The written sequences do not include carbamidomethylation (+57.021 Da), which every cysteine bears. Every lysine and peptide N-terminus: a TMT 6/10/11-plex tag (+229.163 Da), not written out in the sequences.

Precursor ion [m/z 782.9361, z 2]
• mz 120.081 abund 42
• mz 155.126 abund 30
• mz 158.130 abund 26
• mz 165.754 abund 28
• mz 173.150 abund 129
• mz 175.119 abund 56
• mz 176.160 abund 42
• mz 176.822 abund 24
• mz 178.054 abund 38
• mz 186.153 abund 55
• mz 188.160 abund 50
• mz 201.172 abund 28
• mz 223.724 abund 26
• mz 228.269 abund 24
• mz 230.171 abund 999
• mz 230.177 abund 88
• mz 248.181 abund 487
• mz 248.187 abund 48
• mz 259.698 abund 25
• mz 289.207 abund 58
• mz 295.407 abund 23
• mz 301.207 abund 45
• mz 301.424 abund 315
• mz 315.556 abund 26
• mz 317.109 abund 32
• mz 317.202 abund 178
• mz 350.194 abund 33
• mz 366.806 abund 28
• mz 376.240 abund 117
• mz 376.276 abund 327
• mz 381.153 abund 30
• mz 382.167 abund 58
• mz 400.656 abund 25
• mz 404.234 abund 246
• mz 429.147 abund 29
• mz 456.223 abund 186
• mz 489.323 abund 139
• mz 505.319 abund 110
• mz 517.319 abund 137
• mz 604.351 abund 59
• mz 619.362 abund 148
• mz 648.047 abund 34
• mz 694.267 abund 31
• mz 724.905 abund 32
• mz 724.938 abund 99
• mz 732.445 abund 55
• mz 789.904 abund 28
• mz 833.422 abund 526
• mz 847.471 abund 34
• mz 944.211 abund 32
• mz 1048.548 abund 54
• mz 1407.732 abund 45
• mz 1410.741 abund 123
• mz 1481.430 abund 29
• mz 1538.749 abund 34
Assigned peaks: 376.276 is y1 | 505.319 is y2 | 619.362 is y3 | 732.445 is y4 | 847.471 is y5 | 1048.548 is y7 | 317.202 is b1 | 404.234 is b2 | 517.319 is b3 | 604.351 is b4 | 833.422 is b6 | 289.207 is a1 | 376.240 is a2 | 489.323 is a3 | 317.109 is SND internal | 230.171 is cleaved tag
Peptide call: SSLSNDINEK (confidence 99%)
Theoretical neutral mass: 1563.8510 Da; Mass error: +4.2 ppm; Bonds covered: 9 of 9; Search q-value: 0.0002; Taxon: Mus musculus; Order not shown by the fragments: none

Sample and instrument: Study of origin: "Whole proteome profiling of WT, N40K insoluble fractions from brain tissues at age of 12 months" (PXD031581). Sampled organism(s): Mus musculus. The protease used was trypsin. Spectra were acquired by HCD fragmentation; the instrument was Q Exactive HF.